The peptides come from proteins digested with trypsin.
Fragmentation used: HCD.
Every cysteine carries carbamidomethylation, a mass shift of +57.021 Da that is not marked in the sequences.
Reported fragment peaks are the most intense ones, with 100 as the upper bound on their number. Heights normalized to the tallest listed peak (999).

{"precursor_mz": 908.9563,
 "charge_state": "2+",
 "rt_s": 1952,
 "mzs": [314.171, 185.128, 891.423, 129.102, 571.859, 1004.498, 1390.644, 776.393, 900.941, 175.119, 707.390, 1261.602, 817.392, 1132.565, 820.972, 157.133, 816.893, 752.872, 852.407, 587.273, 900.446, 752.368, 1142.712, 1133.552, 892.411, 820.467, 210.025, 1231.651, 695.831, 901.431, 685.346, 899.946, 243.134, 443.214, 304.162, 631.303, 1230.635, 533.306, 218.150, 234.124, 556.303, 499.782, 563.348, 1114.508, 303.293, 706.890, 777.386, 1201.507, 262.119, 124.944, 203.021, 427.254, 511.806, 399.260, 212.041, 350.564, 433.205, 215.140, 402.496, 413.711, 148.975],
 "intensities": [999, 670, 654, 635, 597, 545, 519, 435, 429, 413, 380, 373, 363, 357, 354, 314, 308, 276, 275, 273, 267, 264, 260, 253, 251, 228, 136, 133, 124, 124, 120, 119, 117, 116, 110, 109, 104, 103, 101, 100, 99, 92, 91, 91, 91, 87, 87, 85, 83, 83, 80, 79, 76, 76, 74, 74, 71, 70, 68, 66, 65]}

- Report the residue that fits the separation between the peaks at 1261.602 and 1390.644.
  The interval measures 129.042 and matches glutamate (E), residue mass 129.043.

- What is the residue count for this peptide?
  15 residues long.

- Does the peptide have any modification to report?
  Yes - deamidation on Q3.

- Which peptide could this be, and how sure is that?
  IAQ(deam)LEEQLDNETKER
ID confidence: fairly confident

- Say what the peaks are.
  a2 (157.133); y1 (175.119); b2 (185.128); Q(deam)L-CO internal (215.140); Q(deam)L internal (243.134); y2 (304.162); b3 (314.171); a4 (399.260); b4 (427.254); AQ(deam)LE internal (443.214); y4 (533.306); b5 (556.303); y10++ (631.303); b6 (685.346); y11++ (695.831); y12++ (752.368); y12++ isotope (752.872); y6 (776.393); y13++ (816.893); y13++ isotope (817.392); y14++ (852.407); y7 (891.423); prec-H2O++ (899.946); prec-NH3++ (900.446); prec-NH3++ isotope (900.941); y8 (1004.498); y9 (1132.565); y10 (1261.602); y11 (1390.644)

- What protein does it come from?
  Myosin-9 (MYH9, P35579), residues 1816 to 1830.

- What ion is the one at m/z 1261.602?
  m/z 1261.602 is due to y10, that is, the last 10 residues (EQLDNETKER), charge 1+.

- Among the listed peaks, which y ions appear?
  y1, y2, y4, y6, y7, y8, y9, y10, y11, y12, y13 and y14.

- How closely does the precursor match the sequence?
  Expected m/z 908.9498; deviation +7.2 ppm.